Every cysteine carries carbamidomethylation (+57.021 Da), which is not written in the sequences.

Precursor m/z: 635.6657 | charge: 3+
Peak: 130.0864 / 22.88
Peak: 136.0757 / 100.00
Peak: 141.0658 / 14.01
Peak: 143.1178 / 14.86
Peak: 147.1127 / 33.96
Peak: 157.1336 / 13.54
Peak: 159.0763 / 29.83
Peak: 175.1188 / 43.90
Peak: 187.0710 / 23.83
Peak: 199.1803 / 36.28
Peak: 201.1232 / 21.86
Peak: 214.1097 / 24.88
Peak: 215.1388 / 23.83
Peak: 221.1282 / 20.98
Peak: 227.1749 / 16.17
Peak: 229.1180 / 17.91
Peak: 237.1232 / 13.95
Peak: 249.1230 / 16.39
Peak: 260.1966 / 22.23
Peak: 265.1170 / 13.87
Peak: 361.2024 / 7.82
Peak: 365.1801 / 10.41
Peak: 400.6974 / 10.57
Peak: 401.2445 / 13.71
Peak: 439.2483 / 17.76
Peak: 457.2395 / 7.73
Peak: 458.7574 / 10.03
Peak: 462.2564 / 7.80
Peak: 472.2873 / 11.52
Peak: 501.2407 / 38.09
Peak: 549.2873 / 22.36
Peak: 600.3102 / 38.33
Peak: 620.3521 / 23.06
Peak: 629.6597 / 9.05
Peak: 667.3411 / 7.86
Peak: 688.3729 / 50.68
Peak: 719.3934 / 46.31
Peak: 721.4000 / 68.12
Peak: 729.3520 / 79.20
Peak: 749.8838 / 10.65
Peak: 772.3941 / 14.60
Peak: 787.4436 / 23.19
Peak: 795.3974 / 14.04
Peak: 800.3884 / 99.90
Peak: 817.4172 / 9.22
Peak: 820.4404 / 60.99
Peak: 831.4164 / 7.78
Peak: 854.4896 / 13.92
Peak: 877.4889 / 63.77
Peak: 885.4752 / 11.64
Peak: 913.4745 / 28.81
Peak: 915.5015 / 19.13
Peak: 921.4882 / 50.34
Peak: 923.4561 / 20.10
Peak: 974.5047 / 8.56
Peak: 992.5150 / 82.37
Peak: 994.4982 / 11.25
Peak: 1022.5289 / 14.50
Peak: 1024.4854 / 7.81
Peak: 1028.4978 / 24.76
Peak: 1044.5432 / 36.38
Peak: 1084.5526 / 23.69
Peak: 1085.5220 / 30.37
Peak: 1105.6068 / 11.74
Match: no peptide assigned
Precursor neutral mass: 1903.975 Da

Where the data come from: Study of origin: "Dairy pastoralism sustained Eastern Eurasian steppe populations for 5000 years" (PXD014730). The sample: organism: Homo sapiens (ancient); material: dental calculus; extract: demineralized, SP3 protein extraction. The proteins underwent trypsin digestion. Instrument used: Q Exactive.